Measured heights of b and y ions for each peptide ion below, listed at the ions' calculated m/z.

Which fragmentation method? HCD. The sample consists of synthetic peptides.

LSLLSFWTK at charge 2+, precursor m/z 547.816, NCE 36
1. 147.113/20% "y1"
2. 201.123/71% "b2"
3. 248.160/63% "y2"
4. 314.207/12% "b3"
5. 434.240/79% "y3"
6. 581.308/32% "y4"
7. 668.340/100% "y5"
8. 781.424/65% "y6"
9. 894.508/35% "y7"
10. 981.540/46% "y8"

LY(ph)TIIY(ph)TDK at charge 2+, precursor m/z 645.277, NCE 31
1. 147.113/55% "y1"
2. 357.121/100% "b2"
3. 363.187/10% "y3"
4. 458.169/54% "b3"
5. 571.253/34% "b4"
6. 606.217/71% "y4"
7. 719.301/76% "y5"
8. 832.385/40% "y6"
9. 933.433/69% "y7"
10. 1176.463/33% "y8"

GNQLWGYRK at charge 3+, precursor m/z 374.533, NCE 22
1. 147.113/6% "y1"
2. 172.072/31% "b2"
3. 233.642/3% "y3^2"
4. 262.153/48% "y4^2"
5. 300.130/6% "b3"
6. 303.214/3% "y2"
7. 355.193/100% "y5^2"
8. 411.735/58% "y6^2"
9. 413.214/1% "b4"
10. 466.277/5% "y3"
11. 475.764/64% "y7^2"
12. 488.243/8% "b8^2"
13. 523.299/51% "y4"
14. 532.785/8% "y8^2"
15. 709.378/25% "y5"
16. 822.462/1% "y6"

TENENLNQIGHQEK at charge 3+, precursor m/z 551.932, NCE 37
1. 147.113/16% "y1"
2. 231.098/57% "b2"
3. 271.140/3% "y4^2"
4. 276.155/9% "y2"
5. 299.651/6% "y5^2"
6. 345.140/7% "b3"
7. 356.193/9% "y6^2"
8. 404.214/22% "y3"
9. 420.222/1% "y7^2"
10. 474.183/6% "b4"
11. 477.244/7% "y8^2"
12. 533.786/4% "y9^2"
13. 541.273/26% "y4"
14. 588.226/7% "b5"
15. 590.807/3% "y10^2"
16. 598.294/100% "y5"
17. 655.328/3% "y11^2"
18. 701.310/6% "b6"
19. 711.378/39% "y6"
20. 839.437/9% "y7"
21. 953.480/29% "y8"
22. 1066.564/9% "y9"
23. 1180.607/6% "y10"